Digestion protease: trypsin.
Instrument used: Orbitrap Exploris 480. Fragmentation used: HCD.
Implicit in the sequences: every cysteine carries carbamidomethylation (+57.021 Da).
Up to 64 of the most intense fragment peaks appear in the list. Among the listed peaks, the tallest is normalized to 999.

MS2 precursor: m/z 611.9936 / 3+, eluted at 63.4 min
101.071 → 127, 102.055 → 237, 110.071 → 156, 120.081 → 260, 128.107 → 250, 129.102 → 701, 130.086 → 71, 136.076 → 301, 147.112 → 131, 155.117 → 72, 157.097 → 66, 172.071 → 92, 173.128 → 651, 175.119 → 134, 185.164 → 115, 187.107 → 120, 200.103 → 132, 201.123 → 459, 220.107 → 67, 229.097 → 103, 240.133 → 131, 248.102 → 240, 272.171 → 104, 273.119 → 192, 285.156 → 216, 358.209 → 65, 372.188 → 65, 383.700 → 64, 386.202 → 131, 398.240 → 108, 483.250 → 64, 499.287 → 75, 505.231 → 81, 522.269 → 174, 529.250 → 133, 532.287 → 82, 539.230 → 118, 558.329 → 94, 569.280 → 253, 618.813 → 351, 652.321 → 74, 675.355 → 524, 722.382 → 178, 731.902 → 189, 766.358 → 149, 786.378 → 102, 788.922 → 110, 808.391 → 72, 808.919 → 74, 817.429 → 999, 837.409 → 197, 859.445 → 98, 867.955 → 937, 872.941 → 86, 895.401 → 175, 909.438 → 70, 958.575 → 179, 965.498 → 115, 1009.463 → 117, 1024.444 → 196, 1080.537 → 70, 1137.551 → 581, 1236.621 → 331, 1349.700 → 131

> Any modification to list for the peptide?
No, none.

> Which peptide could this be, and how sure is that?
VTGNILVGDKDSLSYPR, 99%

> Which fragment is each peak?
129.102	internal VG-CO
136.076	immonium Y
157.097	internal VG
172.071	internal GN
173.128	a2
175.119	y1
201.123	b2
240.133	b3-H2O
272.171	y2
273.119	internal TGN
285.156	internal GNI
372.188	b4
386.202	internal TGNI
398.240	internal GNIL
483.250	y8²⁺
499.287	b10²⁺
522.269	y4
569.280	y10²⁺
618.813	y11²⁺
675.355	y12²⁺
722.382	y6
731.902	y13²⁺
788.922	y14²⁺
808.919	y15-NH3²⁺
817.429	y15²⁺
837.409	y7
859.445	y16-NH3²⁺
867.955	y16²⁺
965.498	y8
1080.537	y9
1137.551	y10
1236.621	y11
1349.700	y12

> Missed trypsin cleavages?
Count: 1. Location: after K10.